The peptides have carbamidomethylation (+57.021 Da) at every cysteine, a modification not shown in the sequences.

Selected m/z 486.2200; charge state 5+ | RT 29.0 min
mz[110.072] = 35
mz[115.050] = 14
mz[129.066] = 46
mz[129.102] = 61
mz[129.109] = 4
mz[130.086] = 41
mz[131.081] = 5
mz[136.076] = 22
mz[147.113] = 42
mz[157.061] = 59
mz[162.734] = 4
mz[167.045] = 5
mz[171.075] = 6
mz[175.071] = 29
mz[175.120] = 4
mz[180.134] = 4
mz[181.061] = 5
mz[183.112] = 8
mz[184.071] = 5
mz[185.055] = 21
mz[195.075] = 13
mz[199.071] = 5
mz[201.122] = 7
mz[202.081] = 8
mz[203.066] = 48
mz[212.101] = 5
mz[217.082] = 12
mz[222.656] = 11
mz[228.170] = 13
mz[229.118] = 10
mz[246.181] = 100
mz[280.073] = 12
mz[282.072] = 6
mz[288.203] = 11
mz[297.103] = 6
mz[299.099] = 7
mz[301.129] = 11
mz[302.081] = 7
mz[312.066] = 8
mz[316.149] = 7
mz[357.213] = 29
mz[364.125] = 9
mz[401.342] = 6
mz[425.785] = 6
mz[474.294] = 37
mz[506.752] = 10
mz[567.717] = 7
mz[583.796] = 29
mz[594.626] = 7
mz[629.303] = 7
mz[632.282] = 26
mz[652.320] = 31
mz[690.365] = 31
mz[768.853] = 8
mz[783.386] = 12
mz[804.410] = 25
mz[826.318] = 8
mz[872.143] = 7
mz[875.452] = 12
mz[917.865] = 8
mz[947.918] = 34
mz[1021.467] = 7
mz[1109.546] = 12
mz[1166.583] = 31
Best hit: ASDNPCSEVYHGPHANSEVEVK as its M+1 isotope (90%)
PTMs: only the fixed ones; Elemental formula: C101H152N30O38S; Calculated mass: 2425.0605 Da; Cleavages seen: 12 of 21; Species: Homo sapiens; Precursor neutral mass: 2426.064 Da (M+1 peak); Order taken from the database: A1-C6, S7-E8, V9-Y10, S17-E18, V19-E20
Peak annotations:
110.07,H immonium
129.10,y1-H2O
130.09,y1-NH3
131.08,a2
136.08,Y immonium
147.11,y1
175.07,int(SD-CO)
184.07,int(NS-H2O)
185.06,int(SD-H2O)
199.07,int(SE-H2O)
201.12,int(EV-CO)
202.08,int(NS)
203.07,int(SD)
212.10,int(NP)
217.08,int(SE)
228.17,y2-H2O
229.12,int(EV)
246.18,y2
301.13,int(YH)
316.15,int(SEV)
357.21,y3-H2O
474.29,y4
506.75,y9 2+
583.80,y11 2+
594.63,y16 3+
652.32,y12 2+
690.37,y6
783.39,y14 2+
804.41,y7
875.45,y8
1109.55,y10
1166.58,y11

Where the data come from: The sample is from Homo sapiens. For these spectra the fragmentation method was HCD.